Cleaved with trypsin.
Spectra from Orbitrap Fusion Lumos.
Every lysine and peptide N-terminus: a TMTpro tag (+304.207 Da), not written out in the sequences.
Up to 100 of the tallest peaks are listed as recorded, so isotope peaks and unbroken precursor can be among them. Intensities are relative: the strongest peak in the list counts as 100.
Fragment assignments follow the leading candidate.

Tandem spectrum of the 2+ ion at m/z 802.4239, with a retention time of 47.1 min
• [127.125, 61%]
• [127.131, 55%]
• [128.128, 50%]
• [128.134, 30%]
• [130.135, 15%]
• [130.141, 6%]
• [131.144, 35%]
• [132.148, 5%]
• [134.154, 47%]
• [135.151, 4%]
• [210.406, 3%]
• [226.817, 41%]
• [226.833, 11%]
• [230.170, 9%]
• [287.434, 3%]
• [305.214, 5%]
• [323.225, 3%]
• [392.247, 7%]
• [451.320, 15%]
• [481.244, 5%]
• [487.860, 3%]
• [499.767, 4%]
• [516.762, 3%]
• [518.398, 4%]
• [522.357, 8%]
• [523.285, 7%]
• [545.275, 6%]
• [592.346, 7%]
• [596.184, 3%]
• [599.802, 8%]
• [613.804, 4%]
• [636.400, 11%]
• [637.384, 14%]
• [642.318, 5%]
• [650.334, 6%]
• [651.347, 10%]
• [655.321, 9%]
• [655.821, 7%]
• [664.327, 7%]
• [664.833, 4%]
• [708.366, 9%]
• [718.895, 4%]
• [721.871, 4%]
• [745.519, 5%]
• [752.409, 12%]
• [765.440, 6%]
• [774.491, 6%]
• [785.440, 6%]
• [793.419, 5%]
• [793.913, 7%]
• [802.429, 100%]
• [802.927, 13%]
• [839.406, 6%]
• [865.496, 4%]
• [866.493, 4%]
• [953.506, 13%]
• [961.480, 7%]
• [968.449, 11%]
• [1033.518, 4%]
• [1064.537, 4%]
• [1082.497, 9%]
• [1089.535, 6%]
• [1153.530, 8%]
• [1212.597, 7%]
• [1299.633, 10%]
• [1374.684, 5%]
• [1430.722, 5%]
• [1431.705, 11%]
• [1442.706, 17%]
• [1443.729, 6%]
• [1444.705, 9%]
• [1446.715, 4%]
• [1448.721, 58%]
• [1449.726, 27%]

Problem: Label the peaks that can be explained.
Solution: {"451.32": "y1", "522.36": "y2", "636.40": "y3", "765.44": "y4", "953.51": "y6", "1212.60": "y8", "392.25": "b1", "523.29": "b2", "651.35": "b3", "708.37": "b4", "839.41": "b5", "968.45": "b6", "1082.50": "b7", "1153.53": "b8", "1064.54": "y7-NH3", "793.42": "precursor-H2O(2+)", "793.91": "precursor-NH3(2+)", "802.43": "precursor(2+)", "305.21": "intact tag", "127.13": "reporter ion", "127.13": "reporter ion", "128.13": "reporter ion", "128.13": "reporter ion", "130.14": "reporter ion", "130.14": "reporter ion", "131.14": "reporter ion", "132.15": "reporter ion", "134.15": "reporter ion", "135.15": "reporter ion", "802.93": "precursor(2+) iso1"}

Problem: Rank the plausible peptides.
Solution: SMQGMENAK, 99%